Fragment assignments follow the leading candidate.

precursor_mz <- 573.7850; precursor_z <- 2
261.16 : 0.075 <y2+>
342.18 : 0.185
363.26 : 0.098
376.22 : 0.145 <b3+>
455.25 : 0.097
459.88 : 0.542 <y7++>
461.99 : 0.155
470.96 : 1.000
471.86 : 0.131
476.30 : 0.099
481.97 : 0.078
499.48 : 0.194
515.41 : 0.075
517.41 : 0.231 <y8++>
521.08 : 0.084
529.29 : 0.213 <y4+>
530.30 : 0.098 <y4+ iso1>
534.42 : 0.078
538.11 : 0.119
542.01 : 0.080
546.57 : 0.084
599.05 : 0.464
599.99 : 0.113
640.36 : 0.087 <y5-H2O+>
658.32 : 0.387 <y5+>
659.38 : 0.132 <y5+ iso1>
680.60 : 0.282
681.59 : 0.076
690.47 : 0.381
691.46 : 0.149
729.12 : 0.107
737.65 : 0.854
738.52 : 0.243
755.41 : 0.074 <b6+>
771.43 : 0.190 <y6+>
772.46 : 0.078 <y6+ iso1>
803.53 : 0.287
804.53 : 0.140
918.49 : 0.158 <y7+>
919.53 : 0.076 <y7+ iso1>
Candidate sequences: {"LDFIEHMNK": "confident, 99%"}
Modifications: none
Chemical formula: C51H79N13O15S
Explained intensity: 31%
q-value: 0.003
Specificity: one end was not made by the enzyme
Residues the ladder does not order: N8-K9

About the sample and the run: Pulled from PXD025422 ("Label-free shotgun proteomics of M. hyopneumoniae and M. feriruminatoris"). The study's record names Mesomycoplasma hyopneumoniae 232 and Mycoplasma feriruminatoris. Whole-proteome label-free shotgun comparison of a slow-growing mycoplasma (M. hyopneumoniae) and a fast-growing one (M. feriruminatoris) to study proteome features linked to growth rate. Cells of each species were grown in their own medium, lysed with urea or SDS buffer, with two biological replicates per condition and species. Conditions of this sample: strain: 232; material: cells; medium: Hayflick medium without glucose with 0.5% sodium pyruvate; time: 48 h growth. Peptides were generated by digestion with trypsin. MS2 spectra: CID, acquired on LTQ Orbitrap Velos. The fragment scans are low resolution (about ±0.5 m/z).